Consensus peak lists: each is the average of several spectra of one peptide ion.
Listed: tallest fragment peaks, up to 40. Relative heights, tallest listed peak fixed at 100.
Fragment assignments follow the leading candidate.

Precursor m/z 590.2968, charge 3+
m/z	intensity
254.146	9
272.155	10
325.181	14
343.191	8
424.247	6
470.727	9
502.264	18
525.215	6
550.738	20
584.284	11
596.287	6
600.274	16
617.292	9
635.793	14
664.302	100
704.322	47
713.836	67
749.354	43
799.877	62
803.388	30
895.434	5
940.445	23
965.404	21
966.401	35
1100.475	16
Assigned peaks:
502.264 y4
617.292 y5
704.322 y6
803.388 y7
940.445 y8
470.727 y8^2
1100.475 y9
550.738 y9^2
600.274 y10^2
635.793 y11^2
664.302 y12^2
713.836 y13^2
749.354 y14^2
799.877 y15^2
272.155 b3
343.191 b4
254.146 b3-H2O
325.181 b4-H2O
424.247 b5-H2O
584.284 parent-H2O^3
Best candidate: GITAVGAVC(cam)HVSDAQQR (confidence 99%)
Modified residues: carbamidomethylation on C9
Monoisotopic mass: 1767.8686 Da
Share of listed intensity explained: 88%
Bond coverage: 12 of 16

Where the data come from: The material is from Zea mays. MS2 fragmentation method: CID.